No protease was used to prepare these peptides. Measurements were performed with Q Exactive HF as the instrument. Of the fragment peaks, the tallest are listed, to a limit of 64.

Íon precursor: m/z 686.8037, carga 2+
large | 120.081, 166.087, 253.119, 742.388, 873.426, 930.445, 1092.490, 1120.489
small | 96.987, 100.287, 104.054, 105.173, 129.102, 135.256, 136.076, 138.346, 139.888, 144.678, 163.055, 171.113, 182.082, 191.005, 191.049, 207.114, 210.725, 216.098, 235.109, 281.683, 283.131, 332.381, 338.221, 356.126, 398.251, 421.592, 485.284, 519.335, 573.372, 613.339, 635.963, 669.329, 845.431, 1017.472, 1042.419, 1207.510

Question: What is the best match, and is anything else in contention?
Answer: RQISQEMGSCSF
Assignment confidence: 0.99

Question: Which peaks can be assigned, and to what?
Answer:
- 104.054: M immonium
- 120.081: F immonium
- 163.055: int. SC-28
- 166.087: y1
- 191.049: int. SC
- 216.098: int. SQ
- 235.109: y2-18
- 253.119: y2
- 356.126: y3
- 398.251: b3
- 485.284: b4
- 613.339: b5
- 742.388: b6
- 845.431: a7
- 873.426: b7
- 930.445: b8
- 1017.472: b9
- 1092.490: a10
- 1120.489: b10
- 1207.510: b11

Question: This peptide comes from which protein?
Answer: Scavenger receptor class A member 3 (SCARA3, Q6AZY7), residues 165 to 176.

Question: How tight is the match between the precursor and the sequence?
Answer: The theoretical m/z is 686.8028, which gives an error of +1.3 ppm.